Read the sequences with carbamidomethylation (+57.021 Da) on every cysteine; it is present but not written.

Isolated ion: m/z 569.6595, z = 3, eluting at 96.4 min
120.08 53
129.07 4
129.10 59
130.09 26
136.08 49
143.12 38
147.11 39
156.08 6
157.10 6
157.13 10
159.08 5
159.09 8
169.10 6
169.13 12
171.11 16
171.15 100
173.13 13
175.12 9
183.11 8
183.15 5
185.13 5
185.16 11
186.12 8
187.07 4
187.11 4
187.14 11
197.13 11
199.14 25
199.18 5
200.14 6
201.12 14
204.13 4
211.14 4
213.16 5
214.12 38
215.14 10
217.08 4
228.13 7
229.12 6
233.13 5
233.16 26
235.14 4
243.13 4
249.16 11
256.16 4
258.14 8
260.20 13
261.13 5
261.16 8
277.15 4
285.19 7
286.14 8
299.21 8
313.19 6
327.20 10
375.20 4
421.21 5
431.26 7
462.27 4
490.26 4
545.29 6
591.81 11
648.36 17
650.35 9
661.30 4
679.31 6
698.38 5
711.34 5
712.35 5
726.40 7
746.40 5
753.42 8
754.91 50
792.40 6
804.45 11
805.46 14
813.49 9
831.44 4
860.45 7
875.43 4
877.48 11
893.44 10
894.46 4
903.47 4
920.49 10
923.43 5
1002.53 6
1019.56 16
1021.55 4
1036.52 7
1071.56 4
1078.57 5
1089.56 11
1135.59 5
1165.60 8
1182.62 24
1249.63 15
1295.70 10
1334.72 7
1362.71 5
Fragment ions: y1 +K 147.11, y2 +L 260.20, y4 +GN 431.26, y7 +RFA 805.46, y8 +D 920.49, y9 +V 1019.56, y10 +Y 1182.62, y10^2+ 591.81, y11 +L 1295.70, y11^2+ 648.36, y13^2+ +GV 726.40, y14^2+ +G 754.91, y15^2+ +V 804.45, b2 +VV 199.14, b3 +G 256.16, b4 +G 313.19, y1-H2O 129.10, y1-NH3 130.09, y8-NH3 903.47, y9-NH3 1002.53, y10-NH3 1165.60, y14-NH3^2+ 746.40, a2 171.15, a4 285.19, int. AG 129.07, int. VG 157.10, int. VL-CO 185.16, int. NL-CO 200.14, int. VL 213.16, int. VGG 214.12, int. NL 228.13, int. LY-CO 249.16, int. LY 277.15, int. GGVL 327.20, imm(F) 120.08, imm(Y) 136.08
Top candidate: VVGGVLYVDRFAGNLK 99%
Modified residues: none
Monoisotopic mass: 1705.9515 Da
Cleavages seen: 12 of 15
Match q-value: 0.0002
Neutral mass: 1705.957 Da
Order taken from the database: R10-A12, G13-N14

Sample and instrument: Peptides were generated by digestion with trypsin. Mass spectrometer Q Exactive Plus, fragmentation HCD.